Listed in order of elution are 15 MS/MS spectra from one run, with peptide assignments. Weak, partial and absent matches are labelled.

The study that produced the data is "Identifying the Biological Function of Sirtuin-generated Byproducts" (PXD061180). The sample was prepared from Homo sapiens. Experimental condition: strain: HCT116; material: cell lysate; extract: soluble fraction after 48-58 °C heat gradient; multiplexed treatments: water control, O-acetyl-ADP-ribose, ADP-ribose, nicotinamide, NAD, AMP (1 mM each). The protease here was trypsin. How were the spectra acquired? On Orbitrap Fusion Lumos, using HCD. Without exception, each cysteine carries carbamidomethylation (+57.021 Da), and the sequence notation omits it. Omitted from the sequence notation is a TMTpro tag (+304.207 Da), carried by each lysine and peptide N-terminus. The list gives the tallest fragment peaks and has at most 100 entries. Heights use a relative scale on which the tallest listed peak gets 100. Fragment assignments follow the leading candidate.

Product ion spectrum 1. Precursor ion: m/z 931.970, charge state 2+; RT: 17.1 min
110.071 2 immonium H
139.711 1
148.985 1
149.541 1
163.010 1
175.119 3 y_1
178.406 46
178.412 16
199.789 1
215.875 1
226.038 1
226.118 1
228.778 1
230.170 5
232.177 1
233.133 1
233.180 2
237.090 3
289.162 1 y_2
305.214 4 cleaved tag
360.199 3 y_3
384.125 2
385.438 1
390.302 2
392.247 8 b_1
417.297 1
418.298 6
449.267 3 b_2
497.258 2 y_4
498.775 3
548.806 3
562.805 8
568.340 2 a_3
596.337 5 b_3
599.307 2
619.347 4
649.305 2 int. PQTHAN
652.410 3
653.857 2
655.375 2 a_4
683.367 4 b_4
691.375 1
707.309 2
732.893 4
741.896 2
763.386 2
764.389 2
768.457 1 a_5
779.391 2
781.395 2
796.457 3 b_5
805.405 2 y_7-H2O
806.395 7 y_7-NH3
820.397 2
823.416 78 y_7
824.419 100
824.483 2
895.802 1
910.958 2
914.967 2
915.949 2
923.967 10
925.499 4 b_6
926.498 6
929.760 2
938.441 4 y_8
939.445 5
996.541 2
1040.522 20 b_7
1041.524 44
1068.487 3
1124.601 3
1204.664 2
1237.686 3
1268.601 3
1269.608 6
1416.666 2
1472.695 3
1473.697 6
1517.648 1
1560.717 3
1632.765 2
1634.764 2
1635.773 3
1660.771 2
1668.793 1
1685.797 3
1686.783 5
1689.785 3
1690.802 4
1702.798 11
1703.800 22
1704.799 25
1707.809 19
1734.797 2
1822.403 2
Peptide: SGFSLEDPQTHANR
How sure: very high
Competing matches: n/a

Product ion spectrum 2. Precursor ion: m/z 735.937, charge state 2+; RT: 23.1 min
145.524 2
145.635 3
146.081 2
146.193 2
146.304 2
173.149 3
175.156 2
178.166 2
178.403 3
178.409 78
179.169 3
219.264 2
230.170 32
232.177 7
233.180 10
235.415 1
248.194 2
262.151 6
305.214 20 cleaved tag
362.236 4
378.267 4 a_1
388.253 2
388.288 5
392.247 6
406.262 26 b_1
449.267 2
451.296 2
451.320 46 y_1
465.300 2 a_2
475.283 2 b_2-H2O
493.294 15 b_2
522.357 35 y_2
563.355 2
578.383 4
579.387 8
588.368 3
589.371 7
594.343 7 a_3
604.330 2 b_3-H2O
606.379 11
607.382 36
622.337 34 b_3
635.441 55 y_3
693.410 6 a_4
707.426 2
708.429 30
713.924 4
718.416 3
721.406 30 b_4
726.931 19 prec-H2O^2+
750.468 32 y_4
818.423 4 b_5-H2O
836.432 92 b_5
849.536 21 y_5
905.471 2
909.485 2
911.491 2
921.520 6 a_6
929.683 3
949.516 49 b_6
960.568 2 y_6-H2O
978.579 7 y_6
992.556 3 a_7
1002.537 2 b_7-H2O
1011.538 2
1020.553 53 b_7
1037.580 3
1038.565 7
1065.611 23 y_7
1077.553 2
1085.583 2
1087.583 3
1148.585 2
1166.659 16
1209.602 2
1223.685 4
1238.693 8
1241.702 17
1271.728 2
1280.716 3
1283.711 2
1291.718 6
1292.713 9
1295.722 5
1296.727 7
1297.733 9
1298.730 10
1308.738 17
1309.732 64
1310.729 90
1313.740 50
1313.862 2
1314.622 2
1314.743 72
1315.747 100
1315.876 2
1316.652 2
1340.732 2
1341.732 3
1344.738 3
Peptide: TSEVDLAK
How sure: very high
Competing matches: n/a

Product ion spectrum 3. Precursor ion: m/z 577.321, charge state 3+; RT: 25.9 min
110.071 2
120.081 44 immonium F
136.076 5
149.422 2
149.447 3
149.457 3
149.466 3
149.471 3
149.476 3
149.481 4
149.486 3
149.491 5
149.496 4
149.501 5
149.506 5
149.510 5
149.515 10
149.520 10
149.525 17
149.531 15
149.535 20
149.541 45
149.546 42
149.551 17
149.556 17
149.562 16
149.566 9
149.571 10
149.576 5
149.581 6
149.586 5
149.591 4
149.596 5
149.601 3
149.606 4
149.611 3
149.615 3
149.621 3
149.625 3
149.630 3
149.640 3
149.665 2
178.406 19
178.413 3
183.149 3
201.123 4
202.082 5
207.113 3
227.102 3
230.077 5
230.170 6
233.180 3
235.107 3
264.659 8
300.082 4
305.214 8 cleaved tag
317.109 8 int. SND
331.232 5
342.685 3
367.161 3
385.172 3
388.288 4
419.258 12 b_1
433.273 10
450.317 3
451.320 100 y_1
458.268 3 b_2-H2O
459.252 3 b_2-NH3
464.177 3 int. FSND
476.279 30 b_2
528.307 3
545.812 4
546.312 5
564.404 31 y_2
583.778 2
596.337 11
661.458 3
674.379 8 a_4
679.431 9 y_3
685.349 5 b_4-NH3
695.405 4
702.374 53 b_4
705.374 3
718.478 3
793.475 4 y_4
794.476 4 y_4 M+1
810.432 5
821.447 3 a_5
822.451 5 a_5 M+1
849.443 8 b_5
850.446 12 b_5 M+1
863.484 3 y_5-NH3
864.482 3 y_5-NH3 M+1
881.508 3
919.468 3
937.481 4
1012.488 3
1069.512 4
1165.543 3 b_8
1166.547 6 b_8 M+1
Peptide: NGPEFSNDIK via the M+1 peak
How sure: very high
Competing matches: n/a

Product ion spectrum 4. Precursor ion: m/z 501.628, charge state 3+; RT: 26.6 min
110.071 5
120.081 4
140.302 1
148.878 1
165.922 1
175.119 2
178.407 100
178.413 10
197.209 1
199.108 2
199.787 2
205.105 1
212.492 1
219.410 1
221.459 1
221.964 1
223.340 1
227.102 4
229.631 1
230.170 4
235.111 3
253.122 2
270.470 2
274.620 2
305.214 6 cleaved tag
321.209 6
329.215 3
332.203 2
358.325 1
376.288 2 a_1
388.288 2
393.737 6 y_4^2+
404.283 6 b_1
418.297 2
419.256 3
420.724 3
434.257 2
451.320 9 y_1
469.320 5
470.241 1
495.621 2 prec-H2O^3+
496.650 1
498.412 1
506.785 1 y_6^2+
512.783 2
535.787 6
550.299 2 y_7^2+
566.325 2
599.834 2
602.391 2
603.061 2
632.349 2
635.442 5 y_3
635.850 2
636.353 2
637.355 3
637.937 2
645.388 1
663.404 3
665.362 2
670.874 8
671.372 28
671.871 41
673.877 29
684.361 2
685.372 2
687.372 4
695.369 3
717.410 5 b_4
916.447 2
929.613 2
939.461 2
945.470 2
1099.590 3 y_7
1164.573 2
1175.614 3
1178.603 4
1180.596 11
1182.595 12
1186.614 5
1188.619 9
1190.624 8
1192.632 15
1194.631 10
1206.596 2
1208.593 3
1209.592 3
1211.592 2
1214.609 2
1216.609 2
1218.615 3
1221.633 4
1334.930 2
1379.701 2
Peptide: VSPEEAIK with a sodium ion in place of a proton (+21.982 Da) (unlocalised)
How sure: low
Competing matches: n/a

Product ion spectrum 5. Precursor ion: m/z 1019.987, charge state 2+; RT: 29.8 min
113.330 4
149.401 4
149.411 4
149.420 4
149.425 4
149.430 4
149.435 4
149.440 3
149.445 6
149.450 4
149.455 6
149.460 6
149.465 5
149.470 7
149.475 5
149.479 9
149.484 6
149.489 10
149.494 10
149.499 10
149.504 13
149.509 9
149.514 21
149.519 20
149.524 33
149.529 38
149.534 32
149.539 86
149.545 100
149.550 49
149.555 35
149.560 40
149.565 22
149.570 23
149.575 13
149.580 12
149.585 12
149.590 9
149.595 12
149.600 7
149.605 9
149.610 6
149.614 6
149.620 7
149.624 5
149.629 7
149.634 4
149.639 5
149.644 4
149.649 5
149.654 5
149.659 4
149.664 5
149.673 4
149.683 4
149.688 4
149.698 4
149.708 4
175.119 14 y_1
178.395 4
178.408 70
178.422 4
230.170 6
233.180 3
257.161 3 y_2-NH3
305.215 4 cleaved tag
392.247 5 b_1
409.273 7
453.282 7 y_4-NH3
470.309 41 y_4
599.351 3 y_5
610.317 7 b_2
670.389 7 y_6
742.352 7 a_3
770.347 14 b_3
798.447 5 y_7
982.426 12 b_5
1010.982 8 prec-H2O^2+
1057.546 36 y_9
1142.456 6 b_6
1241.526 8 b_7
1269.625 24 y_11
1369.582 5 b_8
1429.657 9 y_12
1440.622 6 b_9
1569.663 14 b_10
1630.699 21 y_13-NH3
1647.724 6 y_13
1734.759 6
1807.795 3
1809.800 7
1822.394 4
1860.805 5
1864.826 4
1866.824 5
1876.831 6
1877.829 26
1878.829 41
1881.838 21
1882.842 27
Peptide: SW[Dioxidation]CPDCVQAEPVVR
How sure: high
Competing matches: n/a

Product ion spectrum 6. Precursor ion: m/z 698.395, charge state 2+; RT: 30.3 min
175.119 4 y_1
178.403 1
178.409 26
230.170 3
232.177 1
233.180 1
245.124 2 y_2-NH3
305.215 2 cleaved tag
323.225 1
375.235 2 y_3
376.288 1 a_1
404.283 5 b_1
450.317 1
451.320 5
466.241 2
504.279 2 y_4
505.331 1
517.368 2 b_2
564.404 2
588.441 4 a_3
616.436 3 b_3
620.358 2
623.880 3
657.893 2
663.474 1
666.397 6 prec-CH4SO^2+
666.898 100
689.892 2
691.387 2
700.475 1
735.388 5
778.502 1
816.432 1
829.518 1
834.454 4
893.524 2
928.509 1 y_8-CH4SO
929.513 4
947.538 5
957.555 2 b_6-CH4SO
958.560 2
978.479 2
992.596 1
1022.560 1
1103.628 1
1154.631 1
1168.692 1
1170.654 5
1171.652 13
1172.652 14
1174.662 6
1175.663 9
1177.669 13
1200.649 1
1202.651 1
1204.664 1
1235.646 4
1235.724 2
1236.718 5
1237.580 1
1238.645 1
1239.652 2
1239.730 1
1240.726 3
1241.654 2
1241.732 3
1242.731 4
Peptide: VLVM[Oxidation]EEISR
How sure: moderate
Competing matches: n/a

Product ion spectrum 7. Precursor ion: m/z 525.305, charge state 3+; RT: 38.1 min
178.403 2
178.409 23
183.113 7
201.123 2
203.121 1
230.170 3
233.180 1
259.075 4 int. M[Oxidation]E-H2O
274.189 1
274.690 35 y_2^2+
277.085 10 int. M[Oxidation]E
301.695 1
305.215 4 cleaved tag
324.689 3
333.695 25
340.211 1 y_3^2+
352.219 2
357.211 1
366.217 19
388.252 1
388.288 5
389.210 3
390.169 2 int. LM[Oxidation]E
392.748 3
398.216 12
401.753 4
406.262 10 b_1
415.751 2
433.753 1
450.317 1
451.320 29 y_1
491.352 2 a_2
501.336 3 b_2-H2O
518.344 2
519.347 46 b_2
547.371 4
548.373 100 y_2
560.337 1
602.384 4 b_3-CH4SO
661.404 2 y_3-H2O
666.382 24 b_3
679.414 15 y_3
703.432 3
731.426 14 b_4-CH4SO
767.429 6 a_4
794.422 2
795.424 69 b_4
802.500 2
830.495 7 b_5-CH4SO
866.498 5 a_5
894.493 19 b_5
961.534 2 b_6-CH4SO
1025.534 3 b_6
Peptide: TLM[Oxidation]EVMPK via the M+1 peak
How sure: very high
Competing matches: n/a

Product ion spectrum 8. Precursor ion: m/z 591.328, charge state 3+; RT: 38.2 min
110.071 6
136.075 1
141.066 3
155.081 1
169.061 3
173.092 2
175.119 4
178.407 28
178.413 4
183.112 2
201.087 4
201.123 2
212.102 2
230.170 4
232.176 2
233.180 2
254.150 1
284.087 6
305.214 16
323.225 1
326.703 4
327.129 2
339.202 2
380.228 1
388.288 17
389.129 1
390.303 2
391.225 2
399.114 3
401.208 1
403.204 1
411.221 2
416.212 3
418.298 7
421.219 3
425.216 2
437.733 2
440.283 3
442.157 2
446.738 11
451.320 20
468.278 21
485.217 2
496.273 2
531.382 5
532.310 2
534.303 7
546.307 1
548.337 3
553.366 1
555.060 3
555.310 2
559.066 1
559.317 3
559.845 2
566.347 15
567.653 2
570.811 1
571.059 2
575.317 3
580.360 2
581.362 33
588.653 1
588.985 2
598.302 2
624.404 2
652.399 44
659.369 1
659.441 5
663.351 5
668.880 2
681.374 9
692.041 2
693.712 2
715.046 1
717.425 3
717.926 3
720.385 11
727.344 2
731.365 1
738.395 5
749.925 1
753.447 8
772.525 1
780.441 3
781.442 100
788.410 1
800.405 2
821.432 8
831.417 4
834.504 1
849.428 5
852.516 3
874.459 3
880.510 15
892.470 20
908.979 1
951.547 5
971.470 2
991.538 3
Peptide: unassigned

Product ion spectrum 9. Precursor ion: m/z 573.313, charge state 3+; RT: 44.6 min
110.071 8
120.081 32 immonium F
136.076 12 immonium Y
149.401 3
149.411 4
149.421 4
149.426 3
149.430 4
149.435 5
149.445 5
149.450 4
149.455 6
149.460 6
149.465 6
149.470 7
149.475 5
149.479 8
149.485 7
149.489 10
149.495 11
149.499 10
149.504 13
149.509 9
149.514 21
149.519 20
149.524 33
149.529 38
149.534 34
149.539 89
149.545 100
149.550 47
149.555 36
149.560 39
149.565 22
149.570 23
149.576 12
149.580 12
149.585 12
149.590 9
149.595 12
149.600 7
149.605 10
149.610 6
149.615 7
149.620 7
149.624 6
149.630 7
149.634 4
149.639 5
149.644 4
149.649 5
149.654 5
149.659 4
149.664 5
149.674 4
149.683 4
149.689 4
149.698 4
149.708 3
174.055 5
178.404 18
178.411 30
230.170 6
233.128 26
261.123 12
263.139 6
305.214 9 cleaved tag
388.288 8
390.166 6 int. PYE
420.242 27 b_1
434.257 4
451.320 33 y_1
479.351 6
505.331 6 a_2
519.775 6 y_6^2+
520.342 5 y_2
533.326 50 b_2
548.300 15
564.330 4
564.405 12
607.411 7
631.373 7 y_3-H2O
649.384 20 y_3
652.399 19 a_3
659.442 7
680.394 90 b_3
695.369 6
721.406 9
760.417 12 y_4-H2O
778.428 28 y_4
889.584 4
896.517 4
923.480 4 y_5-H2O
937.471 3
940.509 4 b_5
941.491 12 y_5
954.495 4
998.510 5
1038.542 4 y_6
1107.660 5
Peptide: DLFPYEES[Dehydrated]K
How sure: moderate
Competing matches: DLFPYEE[Dehydrated]SK, very low

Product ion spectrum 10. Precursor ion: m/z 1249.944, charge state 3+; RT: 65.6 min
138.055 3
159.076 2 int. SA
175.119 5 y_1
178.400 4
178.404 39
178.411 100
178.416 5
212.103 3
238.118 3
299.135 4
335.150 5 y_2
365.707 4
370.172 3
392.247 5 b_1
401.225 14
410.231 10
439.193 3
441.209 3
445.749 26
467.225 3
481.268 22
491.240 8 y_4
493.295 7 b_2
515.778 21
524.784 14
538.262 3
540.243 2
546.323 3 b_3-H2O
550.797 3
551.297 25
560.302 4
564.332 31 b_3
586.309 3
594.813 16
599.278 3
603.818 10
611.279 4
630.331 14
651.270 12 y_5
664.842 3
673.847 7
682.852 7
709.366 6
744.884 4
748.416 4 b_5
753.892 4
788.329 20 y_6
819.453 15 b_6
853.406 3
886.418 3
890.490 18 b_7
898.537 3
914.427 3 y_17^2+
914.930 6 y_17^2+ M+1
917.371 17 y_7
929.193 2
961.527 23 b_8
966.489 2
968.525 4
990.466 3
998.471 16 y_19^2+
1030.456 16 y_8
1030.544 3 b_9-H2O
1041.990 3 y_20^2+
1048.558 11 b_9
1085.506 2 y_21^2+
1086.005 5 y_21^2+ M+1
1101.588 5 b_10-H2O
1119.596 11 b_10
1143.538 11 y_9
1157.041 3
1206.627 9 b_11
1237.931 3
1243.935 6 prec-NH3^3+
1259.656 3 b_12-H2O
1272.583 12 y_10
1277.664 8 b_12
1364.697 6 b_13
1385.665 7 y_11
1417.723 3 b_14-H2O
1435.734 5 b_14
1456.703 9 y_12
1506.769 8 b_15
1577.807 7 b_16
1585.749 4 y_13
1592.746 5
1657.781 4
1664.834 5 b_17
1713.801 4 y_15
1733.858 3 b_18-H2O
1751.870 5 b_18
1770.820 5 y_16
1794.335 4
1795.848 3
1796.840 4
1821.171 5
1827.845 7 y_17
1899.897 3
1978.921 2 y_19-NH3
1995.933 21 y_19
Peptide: STAPSAAASASASAAASSPAGGGAEALELLEHCGVCR via the M+1 peak
How sure: very high
Competing matches: n/a

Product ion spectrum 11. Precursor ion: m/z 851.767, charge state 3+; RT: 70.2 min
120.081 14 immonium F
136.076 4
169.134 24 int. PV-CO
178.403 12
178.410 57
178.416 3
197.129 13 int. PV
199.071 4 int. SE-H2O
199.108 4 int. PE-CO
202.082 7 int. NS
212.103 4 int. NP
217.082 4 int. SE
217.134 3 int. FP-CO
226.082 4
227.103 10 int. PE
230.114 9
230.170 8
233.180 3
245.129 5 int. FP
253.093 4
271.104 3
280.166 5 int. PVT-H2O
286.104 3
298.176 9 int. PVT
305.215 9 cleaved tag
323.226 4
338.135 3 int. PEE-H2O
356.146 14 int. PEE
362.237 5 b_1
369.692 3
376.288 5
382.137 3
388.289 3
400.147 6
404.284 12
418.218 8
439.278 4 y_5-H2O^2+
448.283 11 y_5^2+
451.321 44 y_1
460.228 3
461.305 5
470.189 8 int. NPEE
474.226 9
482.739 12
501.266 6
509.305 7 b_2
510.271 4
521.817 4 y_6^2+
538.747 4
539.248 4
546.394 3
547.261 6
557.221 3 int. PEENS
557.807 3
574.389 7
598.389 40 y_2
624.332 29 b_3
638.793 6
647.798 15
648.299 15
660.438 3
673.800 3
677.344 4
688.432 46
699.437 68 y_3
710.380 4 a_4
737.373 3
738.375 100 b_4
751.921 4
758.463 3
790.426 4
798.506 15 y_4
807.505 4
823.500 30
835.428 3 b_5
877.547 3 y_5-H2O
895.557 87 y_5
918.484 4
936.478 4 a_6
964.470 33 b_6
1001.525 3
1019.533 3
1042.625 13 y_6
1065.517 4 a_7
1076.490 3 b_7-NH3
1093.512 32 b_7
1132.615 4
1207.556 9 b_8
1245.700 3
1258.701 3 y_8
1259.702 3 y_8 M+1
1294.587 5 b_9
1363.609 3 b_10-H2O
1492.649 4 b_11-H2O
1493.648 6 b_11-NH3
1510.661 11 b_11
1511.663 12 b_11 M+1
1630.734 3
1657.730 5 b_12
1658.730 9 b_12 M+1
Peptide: GFDNPEENSSEFPVTFK via the M+1 peak
How sure: very high
Competing matches: n/a

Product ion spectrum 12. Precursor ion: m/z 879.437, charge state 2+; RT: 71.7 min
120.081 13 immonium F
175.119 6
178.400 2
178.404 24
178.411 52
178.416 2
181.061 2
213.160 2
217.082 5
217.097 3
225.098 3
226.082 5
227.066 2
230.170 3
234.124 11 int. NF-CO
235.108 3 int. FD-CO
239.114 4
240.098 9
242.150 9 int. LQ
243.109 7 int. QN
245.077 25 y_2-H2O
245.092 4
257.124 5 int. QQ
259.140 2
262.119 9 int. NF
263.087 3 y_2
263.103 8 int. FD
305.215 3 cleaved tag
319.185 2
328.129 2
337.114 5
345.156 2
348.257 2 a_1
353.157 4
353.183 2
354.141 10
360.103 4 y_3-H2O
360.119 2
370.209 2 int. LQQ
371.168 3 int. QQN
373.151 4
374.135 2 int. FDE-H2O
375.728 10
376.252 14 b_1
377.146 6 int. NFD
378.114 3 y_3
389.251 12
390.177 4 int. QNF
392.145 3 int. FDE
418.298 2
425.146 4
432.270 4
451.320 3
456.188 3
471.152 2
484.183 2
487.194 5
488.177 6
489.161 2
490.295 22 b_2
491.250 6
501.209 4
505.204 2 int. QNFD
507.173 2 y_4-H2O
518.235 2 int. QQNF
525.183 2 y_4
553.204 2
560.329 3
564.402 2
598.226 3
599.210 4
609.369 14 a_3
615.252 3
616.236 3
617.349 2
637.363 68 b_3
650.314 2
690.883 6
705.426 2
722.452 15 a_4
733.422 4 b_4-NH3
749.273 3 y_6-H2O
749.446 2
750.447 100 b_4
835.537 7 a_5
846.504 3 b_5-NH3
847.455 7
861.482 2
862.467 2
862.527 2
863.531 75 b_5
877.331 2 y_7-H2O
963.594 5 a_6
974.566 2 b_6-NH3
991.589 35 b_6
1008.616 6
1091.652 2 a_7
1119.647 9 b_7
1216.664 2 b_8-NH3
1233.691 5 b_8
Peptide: ANFLLQQNFDED
How sure: very high
Competing matches: n/a

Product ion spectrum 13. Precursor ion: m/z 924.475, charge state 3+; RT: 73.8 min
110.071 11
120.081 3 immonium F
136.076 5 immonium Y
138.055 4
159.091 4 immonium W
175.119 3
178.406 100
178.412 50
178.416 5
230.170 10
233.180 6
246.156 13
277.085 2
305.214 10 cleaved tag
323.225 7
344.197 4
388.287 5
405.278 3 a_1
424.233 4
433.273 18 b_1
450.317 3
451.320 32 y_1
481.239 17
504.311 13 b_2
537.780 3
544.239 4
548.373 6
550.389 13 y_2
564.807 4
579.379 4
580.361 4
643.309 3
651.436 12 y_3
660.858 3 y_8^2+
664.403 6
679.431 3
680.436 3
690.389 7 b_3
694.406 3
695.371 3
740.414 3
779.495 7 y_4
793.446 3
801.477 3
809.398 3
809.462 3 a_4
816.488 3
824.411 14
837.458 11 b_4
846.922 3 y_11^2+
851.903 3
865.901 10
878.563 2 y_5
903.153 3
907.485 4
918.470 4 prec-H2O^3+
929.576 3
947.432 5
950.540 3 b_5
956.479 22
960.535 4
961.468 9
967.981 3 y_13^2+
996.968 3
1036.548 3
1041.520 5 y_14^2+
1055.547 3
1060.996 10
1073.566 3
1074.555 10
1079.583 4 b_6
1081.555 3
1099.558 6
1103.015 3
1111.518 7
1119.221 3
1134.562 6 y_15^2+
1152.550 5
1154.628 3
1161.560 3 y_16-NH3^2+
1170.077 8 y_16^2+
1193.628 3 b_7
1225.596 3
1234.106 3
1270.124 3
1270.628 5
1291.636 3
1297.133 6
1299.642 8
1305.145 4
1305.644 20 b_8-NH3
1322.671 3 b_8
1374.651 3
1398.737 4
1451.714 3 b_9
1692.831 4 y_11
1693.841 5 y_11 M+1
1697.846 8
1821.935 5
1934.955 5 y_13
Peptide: QAWFIENEEQEYVQTVK, carrying a sodium ion in place of a proton (+21.982 Da) at an undetermined site
How sure: high
Competing matches: n/a

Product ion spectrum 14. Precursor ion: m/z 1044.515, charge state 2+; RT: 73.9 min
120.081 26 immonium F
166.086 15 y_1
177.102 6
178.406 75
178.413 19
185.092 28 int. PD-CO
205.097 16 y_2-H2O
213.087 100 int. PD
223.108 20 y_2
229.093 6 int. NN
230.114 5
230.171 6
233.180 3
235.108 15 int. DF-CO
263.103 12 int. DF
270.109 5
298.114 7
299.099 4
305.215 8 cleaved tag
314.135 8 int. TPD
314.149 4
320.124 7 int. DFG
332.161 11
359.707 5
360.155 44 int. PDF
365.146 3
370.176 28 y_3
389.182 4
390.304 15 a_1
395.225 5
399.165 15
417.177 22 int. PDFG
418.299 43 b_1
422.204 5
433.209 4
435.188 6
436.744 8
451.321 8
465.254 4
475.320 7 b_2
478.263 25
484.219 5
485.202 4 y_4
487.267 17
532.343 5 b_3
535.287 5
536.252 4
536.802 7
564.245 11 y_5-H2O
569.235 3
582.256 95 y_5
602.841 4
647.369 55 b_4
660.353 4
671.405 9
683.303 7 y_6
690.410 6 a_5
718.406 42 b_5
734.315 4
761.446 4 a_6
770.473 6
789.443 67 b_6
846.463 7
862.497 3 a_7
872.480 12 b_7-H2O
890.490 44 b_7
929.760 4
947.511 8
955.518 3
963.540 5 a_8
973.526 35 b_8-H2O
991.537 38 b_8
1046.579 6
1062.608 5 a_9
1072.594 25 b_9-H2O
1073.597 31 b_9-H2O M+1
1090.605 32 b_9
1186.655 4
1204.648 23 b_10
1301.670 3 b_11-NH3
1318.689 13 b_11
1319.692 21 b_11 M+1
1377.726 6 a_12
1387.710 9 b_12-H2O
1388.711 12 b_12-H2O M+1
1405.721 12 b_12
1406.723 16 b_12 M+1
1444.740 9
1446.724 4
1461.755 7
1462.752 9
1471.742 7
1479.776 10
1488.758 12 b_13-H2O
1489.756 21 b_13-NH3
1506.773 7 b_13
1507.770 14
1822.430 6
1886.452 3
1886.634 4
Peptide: IGGDAATTVNNSTPDFGF
How sure: very high
Competing matches: n/a

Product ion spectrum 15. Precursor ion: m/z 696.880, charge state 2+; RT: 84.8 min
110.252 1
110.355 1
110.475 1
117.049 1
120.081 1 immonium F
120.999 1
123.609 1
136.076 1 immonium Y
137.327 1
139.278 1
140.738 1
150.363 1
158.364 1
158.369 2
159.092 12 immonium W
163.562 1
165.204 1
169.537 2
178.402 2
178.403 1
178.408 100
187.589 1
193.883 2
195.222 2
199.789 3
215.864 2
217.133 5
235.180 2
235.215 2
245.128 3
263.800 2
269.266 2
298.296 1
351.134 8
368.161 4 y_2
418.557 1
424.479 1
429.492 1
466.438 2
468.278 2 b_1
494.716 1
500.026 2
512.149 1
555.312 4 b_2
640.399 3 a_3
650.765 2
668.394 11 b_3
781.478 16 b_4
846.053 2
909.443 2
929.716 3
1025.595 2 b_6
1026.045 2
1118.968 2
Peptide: YSLLPFWY
How sure: high
Competing matches: n/a